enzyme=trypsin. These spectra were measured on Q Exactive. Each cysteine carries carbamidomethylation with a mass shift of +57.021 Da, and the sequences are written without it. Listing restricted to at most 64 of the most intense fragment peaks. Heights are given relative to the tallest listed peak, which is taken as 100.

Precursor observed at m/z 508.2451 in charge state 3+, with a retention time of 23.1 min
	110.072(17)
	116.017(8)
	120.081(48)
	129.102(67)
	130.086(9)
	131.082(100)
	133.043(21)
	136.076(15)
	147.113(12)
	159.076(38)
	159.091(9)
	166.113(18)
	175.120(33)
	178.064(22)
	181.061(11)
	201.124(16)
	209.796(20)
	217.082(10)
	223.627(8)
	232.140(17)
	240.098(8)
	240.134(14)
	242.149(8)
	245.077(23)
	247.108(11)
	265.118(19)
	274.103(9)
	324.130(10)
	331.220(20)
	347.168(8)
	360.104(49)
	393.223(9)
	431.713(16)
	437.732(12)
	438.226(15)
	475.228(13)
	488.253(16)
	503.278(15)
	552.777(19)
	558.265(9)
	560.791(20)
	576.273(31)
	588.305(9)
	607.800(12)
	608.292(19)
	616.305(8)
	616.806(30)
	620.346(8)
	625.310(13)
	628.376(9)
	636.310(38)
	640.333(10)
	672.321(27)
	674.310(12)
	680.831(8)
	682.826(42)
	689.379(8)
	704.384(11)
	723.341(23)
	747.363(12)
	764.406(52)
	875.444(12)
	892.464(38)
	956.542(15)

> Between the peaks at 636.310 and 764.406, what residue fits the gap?
The residue matching the gap of 128.096 is lysine (K), residue mass 128.095.

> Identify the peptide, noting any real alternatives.
SADEDIQKENAFR (99%)

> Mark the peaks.
131.08: a(2) | 764.41: y(6) | 360.10: internal-DED | 120.08: F immonium | 682.83: y(11)++ | 892.46: y(7) | 636.31: y(5) | 159.08: b(2) | 175.12: y(1) | 245.08: internal-DE | 560.79: y(9)++ | 503.28: y(8)++ | 438.23: y(7)-NH3++ | 625.31: y(10)++ | 875.44: y(7)-NH3 | 437.73: y(7)-H2O++ | 674.31: y(11)-NH3++ | 217.08: internal-DE-CO | 393.22: y(3) | 274.10: b(3) | 616.31: y(10)-H2O++ | 242.15: internal-IQ
Likely interfering peptide: EYFTQDGR [z=2] - 232.14: y(2) | 347.17: y(3) | 475.23: y(4) | 576.27: y(5) | 723.34: y(6)